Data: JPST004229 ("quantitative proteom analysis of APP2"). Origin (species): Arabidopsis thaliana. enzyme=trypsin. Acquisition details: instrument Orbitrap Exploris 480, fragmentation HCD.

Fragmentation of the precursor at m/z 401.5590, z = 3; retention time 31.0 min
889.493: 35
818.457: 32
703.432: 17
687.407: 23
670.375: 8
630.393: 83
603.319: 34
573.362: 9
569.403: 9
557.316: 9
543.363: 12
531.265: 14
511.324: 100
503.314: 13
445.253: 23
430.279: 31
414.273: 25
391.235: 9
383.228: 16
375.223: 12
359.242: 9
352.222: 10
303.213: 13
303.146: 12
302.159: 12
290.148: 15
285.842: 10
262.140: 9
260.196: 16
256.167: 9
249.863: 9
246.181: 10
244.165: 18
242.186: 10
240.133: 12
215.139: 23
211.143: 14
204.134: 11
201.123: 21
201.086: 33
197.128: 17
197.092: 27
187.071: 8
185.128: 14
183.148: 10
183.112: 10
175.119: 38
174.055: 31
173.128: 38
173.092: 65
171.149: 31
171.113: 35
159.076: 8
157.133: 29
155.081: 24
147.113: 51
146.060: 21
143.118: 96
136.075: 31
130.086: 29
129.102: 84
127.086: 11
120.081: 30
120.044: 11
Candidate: AEIADSIKLDK, almost certain, 99%
Calculated mass: 1201.6554 Da
Precursor error: -0.2 ppm
Bonds covered: 8 of 10
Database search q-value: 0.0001
Measured neutral mass: 1201.655 Da
Residues whose order the peaks leave open: A1-E2, S6-I7
Peaks accounted for:
mz,ion
129.102,y1-H2O
173.092,a2
147.113,y1
889.493,y8
201.086,b2
818.457,y7
130.086,y1-NH3
445.253,y8(2+)
703.432,y6
503.314,y4
375.223,y3
352.222,y6(2+)
557.316,y10-H2O(2+)
262.140,y2